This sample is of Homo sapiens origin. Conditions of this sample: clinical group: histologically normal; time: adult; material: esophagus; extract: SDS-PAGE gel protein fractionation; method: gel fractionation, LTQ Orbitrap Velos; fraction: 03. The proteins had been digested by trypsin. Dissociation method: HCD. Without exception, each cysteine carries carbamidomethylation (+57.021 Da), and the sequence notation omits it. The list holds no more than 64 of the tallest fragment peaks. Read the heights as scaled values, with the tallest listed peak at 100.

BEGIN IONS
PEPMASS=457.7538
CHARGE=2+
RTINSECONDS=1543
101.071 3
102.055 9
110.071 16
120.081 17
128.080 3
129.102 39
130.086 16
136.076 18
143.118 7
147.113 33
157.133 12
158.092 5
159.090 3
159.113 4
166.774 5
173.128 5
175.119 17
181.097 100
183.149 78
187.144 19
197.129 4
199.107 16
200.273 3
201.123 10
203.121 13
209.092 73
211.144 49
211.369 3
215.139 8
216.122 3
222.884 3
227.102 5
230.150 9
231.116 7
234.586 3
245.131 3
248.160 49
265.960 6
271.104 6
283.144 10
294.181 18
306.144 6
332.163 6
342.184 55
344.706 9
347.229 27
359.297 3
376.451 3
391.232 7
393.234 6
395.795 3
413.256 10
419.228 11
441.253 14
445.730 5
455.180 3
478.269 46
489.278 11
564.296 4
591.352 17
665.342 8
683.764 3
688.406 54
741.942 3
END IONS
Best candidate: EPPIMVTK (firm)
Calculated monoisotopic mass: 913.4943 Da
Precursor error: -1.4 ppm
Explained intensity: 49%
Cleavages seen: 7 of 7
Species: Homo sapiens
Neutral mass: 913.493 Da
Residues the ladder does not order: none
Explained peaks:
  147.11 y1 +K
  248.16 y2 +T
  347.23 y3 +V
  478.27 y4 +M
  591.35 y5 +I
  688.41 y6 +P
  344.71 y6++
  393.23 y7++ +P
  227.10 b2 +EP
  129.10 y1-H2O
  130.09 y1-NH3
  230.15 y2-H2O
  209.09 b2-H2O
  306.14 b3-H2O
  419.23 b4-H2O
  102.06 a1
  199.11 a2
  332.16 int(MVT)
  342.18 int(PIM)
  441.25 int(PIMV)